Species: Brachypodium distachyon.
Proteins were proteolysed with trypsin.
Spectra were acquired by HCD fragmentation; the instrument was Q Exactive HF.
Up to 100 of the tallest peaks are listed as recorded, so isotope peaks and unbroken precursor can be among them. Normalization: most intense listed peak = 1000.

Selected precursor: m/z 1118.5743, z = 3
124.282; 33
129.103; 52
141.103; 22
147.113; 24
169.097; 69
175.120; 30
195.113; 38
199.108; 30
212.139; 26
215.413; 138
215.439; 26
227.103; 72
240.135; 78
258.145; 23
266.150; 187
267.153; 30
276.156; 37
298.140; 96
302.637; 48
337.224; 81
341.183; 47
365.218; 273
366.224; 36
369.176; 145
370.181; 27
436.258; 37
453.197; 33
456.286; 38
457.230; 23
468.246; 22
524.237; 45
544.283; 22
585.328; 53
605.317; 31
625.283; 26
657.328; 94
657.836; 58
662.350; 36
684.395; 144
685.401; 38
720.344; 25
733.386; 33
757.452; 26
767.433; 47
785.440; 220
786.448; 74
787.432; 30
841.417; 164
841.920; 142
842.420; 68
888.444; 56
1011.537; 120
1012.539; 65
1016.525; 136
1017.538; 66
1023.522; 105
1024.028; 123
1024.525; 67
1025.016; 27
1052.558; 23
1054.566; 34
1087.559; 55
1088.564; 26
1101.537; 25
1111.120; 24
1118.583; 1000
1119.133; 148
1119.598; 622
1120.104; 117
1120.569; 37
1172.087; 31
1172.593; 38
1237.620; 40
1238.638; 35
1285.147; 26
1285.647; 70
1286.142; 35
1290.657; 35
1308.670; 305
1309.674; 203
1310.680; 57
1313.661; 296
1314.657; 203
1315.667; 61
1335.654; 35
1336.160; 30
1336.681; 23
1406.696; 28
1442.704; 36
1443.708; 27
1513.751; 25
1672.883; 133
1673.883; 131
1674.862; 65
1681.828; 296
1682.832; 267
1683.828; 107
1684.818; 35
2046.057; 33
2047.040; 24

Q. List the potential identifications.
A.
- KVEVEVTPEPEAPPAVPAAEPEAPAKDVTEEK	99%

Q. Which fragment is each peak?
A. y1-H2O at 129.103; internal AP-CO at 141.103; y1 at 147.113; internal AP at 169.097; internal PP at 195.113; internal TP at 199.108; internal PE at 227.103; internal PAA at 240.135; y2-H2O at 258.145; internal APP at 266.150; internal APP 13C at 267.153; y2 at 276.156; internal PEA at 298.140; internal PPAV at 365.218; internal PPAV 13C at 366.224; internal PAAE at 369.176; internal PAAE 13C at 370.181; internal PAVPA at 436.258; internal PEPE at 453.197; b4 at 456.286; internal VEVE at 457.230; internal PEPEA at 524.237; y10 2+ at 544.283; b5 at 585.328; y5 at 605.317; y12 2+ at 657.328; b6 at 684.395; b6 13C at 685.401; y6 at 720.344; a7 at 757.452; b7-H2O at 767.433; b7 at 785.440; b7 13C at 786.448; y16 2+ at 841.417; y16 2+ 13C at 841.920; y16 2+ 13C2 at 842.420; b9 at 1011.537; b9 13C at 1012.539; y9 at 1016.525; y20 2+ at 1023.522; y20 2+ 13C at 1024.028; y20 2+ 13C2 at 1024.525; y10 at 1087.559; y10 13C at 1088.564; y23 2+ at 1172.087; y23 2+ 13C at 1172.593; b11 at 1237.620; y25 2+ at 1285.147; y25 2+ 13C at 1285.647; y25 2+ 13C2 at 1286.142; b12-H2O at 1290.657; b12 at 1308.670; b12 13C at 1309.674; b12 13C2 at 1310.680; y12 at 1313.661; y12 13C at 1314.657; y12 13C2 at 1315.667; y26 2+ at 1335.654; y26 2+ 13C at 1336.160; y13 at 1442.704; y13 13C at 1443.708; y14 at 1513.751; b16 at 1672.883; b16 13C at 1673.883; y16 at 1681.828; y16 13C at 1682.832; y16 13C2 at 1683.828; y16 13C3 at 1684.818; y20 at 2046.057

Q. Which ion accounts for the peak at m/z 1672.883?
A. At m/z 1672.883: b16, corresponding to the first 16 residues (KVEVEVTPEPEAPPAV), charge 1+.

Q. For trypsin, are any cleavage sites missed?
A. 2 missed: after K1 and K26.

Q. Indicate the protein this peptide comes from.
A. Remorin C-terminal domain-containing protein (LOC100841796, I1J014), residues 8 to 39.